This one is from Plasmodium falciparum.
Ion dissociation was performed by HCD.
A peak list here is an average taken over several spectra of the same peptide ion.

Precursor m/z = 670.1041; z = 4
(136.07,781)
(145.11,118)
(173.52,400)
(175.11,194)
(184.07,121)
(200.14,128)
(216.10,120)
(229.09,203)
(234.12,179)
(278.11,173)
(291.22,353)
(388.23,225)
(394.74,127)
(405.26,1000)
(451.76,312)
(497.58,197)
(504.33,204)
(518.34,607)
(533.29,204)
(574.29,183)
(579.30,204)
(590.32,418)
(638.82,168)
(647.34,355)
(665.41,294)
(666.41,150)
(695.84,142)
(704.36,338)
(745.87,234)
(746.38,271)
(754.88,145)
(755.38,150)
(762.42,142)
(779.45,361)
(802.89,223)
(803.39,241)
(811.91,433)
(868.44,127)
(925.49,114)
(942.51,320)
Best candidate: [iTRAQ4plex]-K[iTRAQ4plex]LEENYNNNTNIYNFINK[iTRAQ4plex] - 99%
Molecular formula: C111[13C]9H185N30[15N]3O36; Theoretical neutral mass: 2676.3873 Da; Explained intensity: 83%; Backbone bonds with an ion: 14 of 17; Source protein: Probable DNA repair protein RAD50 (PFF0285c, C6KSQ6); Order taken from the database: K1-E4
Ions assigned:
y1: 291.22
y2: 405.26
y3: 518.34
y4: 665.41
y5: 779.45
y6: 942.51
b4^2: 394.74
b5^2: 451.76
b6^2: 533.29
b7^2: 590.32
b8^2: 647.34
b9^2: 704.36
b10^2: 754.88
b11^2: 811.91
b12^2: 868.44
y2-NH3: 388.23
y5-NH3: 762.42
y6-NH3: 925.49
b8-NH3^2: 638.82
b9-NH3^2: 695.84
b10-H2O^2: 745.87
b10-NH3^2: 746.38
b11-H2O^2: 802.89
b11-NH3^2: 803.39
NT internal: 216.10
NN internal: 229.09
NY internal: 278.11
Imm-Y: 136.07
intact tag: 145.11
y4 iso1: 666.41
b10^2 iso1: 755.38